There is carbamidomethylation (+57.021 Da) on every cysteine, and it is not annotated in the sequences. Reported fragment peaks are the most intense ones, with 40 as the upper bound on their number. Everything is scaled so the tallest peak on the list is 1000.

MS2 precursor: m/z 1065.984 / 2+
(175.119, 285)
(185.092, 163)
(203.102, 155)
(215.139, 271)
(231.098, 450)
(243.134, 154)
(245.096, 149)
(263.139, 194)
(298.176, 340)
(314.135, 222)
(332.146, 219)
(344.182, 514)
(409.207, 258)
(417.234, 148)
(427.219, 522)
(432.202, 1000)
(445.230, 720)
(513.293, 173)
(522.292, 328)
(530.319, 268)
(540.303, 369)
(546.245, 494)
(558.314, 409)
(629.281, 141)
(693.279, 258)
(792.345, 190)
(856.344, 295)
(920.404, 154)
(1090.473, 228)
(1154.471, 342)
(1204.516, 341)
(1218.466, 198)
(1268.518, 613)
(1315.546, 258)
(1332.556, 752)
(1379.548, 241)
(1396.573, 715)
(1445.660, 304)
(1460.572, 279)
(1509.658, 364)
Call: LTTELIQNSM[Oxidation]QYM[Oxidation]NPCR, probability 99%
Mods: oxidation on M10 and oxidation on M13 | Share of listed intensity explained: 76% | Bonds covered: 10 of 16 | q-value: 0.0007
Fragment annotation: 175.12 = y1, 185.09 = int. TT-H2O, 203.10 = int. TT, 215.14 = b2, 231.10 = int. TE, 243.13 = int. EL, 298.18 = b3-H2O, 314.14 = int. TTE-H2O, 332.15 = int. TTE, 344.18 = int. TEL, 417.23 = a4, 427.22 = b4-H2O, 432.20 = y3, 445.23 = b4, 530.32 = a5, 540.30 = b5-H2O, 546.25 = y4, 558.31 = b5, 629.28 = y5-CH4SO, 693.28 = y5, 792.35 = y6-CH4SO, 856.34 = y6, 920.40 = y7-CH4SO, 1154.47 = y9-CH4SO, 1218.47 = y9, 1268.52 = y10-CH4SO, 1396.57 = y11-CH4SO, 1460.57 = y11, 1509.66 = y12-CH4SO

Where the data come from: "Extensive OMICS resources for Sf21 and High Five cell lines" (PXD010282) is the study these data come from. Organisms in this study: Spodoptera frugiperda and Trichoplusia ni. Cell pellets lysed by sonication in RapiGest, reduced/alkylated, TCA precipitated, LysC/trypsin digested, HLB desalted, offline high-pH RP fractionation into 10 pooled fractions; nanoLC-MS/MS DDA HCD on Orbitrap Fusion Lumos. Experimental condition: strain: Sf21; material: cells; extract: tryptic peptides, high pH reversed-phase prefractionated; method: MaxQuant Andromeda peak list, HCD FTMS. The sample was digested using trypsin. Where isotope peaks gave a fragment's charge, it was converted to its singly charged m/z.